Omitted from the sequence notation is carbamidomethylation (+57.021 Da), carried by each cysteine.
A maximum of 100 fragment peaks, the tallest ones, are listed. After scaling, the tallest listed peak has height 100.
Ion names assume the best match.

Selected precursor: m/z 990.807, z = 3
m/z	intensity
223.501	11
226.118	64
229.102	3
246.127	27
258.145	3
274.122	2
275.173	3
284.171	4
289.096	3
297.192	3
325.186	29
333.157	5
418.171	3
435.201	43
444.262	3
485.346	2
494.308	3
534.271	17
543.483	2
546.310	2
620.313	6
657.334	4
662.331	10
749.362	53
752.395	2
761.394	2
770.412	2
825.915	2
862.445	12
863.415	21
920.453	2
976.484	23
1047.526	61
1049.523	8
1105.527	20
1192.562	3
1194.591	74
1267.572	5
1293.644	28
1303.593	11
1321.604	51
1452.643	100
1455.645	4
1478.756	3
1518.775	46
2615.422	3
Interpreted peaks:
y(2) +QK: 275.173
y(3) +C: 435.201
y(4) +V: 534.271
y(5) +Q: 662.331
y(6) +S: 749.362
y(7) +L: 862.445
y(9) +GQ: 1047.526
y(10) +F: 1194.591
y(13) +PQV: 1518.775
b(6): 620.313
b(9) +DQL: 976.484
b(10) +E: 1105.527
b(11) +S: 1192.562
b(12) +E: 1321.604
b(13) +M: 1452.643
y(2)-NH3: 258.145
b(12)-H2O: 1303.593
int PQ: 226.118
int MP: 229.102
int CQ: 289.096
int PQV: 325.186
int FGQ: 333.157
int PQVFGQ: 657.334
First choice: ANPSHIDQLESEMPQVFGQLSQVCQK (very strong)
Elemental formula: C126H200N36O43S2; Intensity explained: 82%; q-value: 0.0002; Protein match: pyruvate, phosphate dikinase (ppdK, A0A060HQ59); Residues: 285-310; Observed mass: 2969.399 Da; Stretches of unproven order: A1-I6, D7-L9, P14-V16, G18-Q19, Q25-K26

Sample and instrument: Source organism: Nitrososphaera viennensis EN76. The sample: strain: EN76; material: cells; treatment: copper limitation (TETA chelator); time: 13 days; extract: TRIzol protein extract. The enzyme used for digestion was trypsin. Data acquired on Q Exactive Plus. Note that fragments of known charge are reported as if singly charged.